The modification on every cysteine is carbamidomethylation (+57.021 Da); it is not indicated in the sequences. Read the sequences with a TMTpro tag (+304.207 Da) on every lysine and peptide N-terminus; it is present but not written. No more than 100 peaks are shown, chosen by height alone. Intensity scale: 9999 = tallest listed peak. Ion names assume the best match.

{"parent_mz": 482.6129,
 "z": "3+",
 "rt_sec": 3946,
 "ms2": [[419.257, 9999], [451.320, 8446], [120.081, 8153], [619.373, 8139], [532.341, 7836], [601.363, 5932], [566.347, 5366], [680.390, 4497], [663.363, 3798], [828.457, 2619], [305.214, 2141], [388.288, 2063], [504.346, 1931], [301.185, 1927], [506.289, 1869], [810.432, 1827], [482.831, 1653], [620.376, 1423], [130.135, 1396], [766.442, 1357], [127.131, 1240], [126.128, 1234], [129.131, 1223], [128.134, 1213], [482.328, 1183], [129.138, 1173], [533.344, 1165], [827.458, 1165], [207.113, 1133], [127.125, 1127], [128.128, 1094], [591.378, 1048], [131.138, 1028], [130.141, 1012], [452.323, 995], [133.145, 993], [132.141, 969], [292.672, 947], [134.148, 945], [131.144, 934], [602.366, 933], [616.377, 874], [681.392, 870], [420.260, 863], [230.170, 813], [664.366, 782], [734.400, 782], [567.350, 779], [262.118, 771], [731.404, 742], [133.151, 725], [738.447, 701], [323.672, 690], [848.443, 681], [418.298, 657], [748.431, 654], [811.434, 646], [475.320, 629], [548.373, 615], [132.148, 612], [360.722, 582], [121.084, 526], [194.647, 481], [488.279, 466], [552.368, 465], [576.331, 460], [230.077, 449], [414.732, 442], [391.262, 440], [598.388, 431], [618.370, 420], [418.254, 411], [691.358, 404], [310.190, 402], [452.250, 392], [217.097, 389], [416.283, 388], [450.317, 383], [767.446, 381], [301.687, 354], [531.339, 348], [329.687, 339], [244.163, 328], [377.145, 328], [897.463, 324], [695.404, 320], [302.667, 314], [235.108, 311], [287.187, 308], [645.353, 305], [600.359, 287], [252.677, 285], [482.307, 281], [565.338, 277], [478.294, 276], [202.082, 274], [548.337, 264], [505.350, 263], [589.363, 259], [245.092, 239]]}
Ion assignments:
- 120.081: imm F
- 121.084: imm F isotope
- 126.128: reporter
- 127.125: reporter
- 127.131: reporter
- 128.128: reporter
- 128.134: reporter
- 129.131: reporter
- 129.138: reporter
- 130.135: reporter
- 130.141: reporter
- 131.138: reporter
- 131.144: reporter
- 132.141: reporter
- 132.148: reporter
- 133.145: reporter
- 133.151: reporter
- 134.148: reporter
- 202.082: int ND-CO
- 207.113: int SF-CO
- 217.097: int SF-H2O
- 230.077: int ND
- 235.108: int SF
- 262.118: int FN
- 305.214: whole tag
- 377.145: int FND
- 391.262: a1
- 419.257: b1
- 420.260: b1 isotope
- 451.320: y1
- 452.323: y1 isotope
- 504.346: a2
- 505.350: a2 isotope
- 532.341: b2
- 533.344: b2 isotope
- 548.337: y2-H2O
- 566.347: y2
- 567.350: y2 isotope
- 591.378: a3
- 601.363: b3-H2O
- 602.366: b3-H2O isotope
- 619.373: b3
- 620.376: b3 isotope
- 663.363: y3-NH3
- 664.366: y3-NH3 isotope
- 680.390: y3
- 681.392: y3 isotope
- 738.447: a4
- 748.431: b4-H2O
- 766.442: b4
- 767.446: b4 isotope
- 810.432: y4-NH3
- 811.434: y4-NH3 isotope
- 827.458: y4
- 897.463: y5-NH3
Peptide: NISFNDK (confidence 99%)
Modifications: only the fixed ones
Theoretical neutral mass: 1444.8171 Da
Explained intensity: 78%
Bond coverage: 6 of 6
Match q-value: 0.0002
Order not fixed by the main ion series: none

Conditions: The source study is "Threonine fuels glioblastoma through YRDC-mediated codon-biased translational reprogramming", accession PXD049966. Species: Homo sapiens. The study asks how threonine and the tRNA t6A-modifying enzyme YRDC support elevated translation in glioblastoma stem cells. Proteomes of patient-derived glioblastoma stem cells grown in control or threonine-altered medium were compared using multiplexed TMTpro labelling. Sample conditions: strain: GSC456; material: glioblastoma stem cells; health: glioblastoma; fraction: 04. Peptides were generated by digestion with trypsin. MS/MS on Orbitrap Fusion Lumos, fragmentation by HCD.